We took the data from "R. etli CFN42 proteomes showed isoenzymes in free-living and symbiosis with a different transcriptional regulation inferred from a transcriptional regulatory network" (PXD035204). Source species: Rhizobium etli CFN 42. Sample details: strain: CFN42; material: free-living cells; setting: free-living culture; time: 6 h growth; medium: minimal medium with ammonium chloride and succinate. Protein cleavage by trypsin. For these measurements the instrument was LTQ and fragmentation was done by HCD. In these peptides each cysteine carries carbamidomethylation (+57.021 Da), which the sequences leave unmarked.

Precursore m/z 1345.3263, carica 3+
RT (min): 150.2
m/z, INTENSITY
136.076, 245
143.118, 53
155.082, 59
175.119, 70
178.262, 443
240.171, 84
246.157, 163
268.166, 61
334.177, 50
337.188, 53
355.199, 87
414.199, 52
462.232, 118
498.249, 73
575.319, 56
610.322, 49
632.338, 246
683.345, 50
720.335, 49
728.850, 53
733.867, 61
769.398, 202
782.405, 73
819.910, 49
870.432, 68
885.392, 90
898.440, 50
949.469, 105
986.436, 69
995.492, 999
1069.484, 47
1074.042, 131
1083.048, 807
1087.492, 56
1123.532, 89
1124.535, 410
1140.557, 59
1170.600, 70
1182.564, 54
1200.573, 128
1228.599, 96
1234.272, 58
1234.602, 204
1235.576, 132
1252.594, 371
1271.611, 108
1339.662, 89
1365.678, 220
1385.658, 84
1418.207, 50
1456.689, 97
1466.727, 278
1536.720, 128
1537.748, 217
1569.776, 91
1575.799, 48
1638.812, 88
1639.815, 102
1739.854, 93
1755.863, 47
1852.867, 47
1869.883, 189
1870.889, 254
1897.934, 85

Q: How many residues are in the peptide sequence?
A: Residues: 39.

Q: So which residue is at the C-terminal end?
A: R, arginine.

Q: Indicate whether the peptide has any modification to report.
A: None to report.

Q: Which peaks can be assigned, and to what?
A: imm(Y) 136.076; a2 143.118; PG internal 155.082; y1 175.119; y2 246.157; PGI internal 268.166; b3 334.177; PGIS internal 355.199; LNAD internal 414.199; y4 462.232; y9++ 498.249; y5 575.319; y6 632.338; y12++ 683.345; b14-NH3++ 720.335; b14++ 728.850; y13++ 733.867; y7 769.398; y15++ 819.910; y16++ 870.432; b8 885.392; y8 898.440; y18++ 949.469; b9 986.436; y9 995.492; b10-H2O 1069.484; y21-H2O++ 1074.042; y21++ 1083.048; b10 1087.492; y10 1124.535; y22++ 1140.557; b11-H2O 1182.564; b11 1200.573; y36+++ 1234.272; y36+++ isotope 1234.602; y11-NH3 1235.576; y11 1252.594; b12 1271.611; parent-NH3+++ 1339.662; y12 1365.678; b13 1385.658; b14 1456.689; y13 1466.727; b15 1569.776; y15 1638.812; y15 isotope 1639.815; y16 1739.854; b18-NH3 1852.867; b18 1869.883; b18 isotope 1870.889; y18 1897.934

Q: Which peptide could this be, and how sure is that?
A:
* GIYPEGMHTTIANALNADPGISATTATLQEPEHGLSEAR (confident, 99%)